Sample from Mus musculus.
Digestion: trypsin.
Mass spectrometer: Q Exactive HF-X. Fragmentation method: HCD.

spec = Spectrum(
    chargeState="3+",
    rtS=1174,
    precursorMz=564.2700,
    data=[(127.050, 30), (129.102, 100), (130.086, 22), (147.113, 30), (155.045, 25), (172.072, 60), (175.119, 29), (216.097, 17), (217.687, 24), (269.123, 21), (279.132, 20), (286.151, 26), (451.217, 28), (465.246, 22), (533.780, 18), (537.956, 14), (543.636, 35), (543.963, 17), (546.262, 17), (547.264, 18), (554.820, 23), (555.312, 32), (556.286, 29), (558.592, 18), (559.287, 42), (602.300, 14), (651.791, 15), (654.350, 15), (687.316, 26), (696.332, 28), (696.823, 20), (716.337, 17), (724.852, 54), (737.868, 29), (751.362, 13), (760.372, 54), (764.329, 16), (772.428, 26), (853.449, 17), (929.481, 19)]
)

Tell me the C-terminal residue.
Lysine (K).

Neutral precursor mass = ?
The expression (m/z − 1.00728) × 3 evaluates to 1689.788 Da.

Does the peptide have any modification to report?
No modification to report.

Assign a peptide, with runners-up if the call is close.
GNAGGMHHHRINFDK
P(correct): 99%
Other contenders: none in contention

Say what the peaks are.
{"147.11": "y1", "929.48": "y7", "465.25": "y7(2+)", "533.78": "y8(2+)", "602.30": "y9(2+)", "696.33": "y11(2+)", "724.85": "y12(2+)", "760.37": "y13(2+)", "172.07": "b2", "129.10": "y1-H2O", "130.09": "y1-NH3", "716.34": "y12-NH3(2+)", "751.36": "y13-H2O(2+)", "155.05": "b2-NH3", "764.33": "b14-NH3(2+)", "558.59": "parent-NH3(3+)"}

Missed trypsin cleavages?
Cleavage did not occur after R10; the total is 1.

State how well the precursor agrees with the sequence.
A theoretical m/z of 564.2708 puts the error at -1.5 ppm.